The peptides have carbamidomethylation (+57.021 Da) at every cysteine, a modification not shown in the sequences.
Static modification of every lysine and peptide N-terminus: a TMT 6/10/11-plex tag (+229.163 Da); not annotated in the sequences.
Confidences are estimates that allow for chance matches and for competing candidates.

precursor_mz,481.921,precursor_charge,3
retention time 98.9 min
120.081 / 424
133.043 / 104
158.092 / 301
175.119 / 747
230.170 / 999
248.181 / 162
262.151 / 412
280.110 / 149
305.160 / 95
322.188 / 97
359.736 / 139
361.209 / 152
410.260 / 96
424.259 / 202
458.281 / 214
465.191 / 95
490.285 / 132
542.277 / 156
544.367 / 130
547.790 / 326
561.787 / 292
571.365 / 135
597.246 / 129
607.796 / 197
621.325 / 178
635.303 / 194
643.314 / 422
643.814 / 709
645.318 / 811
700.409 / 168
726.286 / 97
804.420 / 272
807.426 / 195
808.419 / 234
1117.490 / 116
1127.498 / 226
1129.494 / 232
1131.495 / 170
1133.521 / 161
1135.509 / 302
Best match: MKEDCFR
Est. probability: 98%
Chemical formula: C56[13C]8H104N14[15N]2O17S2
Matched intensity: 39%
Bonds covered: 5 of 6
Taxon: Homo sapiens
Residues the ladder does not order: D4-C5
Peak assignments:
- y1+ +R, 175.119
- y2+ +F, 322.188
- y4+ +DC, 597.246
- y5+ +E, 726.286
- y6++ +K, 542.277
- b1+ +M, 361.209
- b2++ +K, 359.736
- b3++ +E, 424.259
- b5++ +DC, 561.787
- y1-NH3+, 158.092
- y2-NH3+, 305.160
- y3-NH3+, 465.191
- imm. F, 120.081
- imm. C(cam), 133.043
- whole tag, 230.170

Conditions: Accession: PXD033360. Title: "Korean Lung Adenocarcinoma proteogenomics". The sample comes from Homo sapiens. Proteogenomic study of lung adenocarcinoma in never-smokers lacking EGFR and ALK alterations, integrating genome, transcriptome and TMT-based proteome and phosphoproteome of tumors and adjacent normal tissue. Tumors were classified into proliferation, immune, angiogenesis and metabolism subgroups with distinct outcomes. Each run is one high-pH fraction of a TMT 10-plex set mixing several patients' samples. Experimental condition: material: lung tissue; clinical group: never-smoker lung adenocarcinoma without EGFR or ALK alteration; extract: tryptic peptides, high-pH reversed-phase fraction, global proteome; fraction: 24. The protein sample was treated with trypsin for digestion. Fragmentation: HCD; instrument: Q Exactive.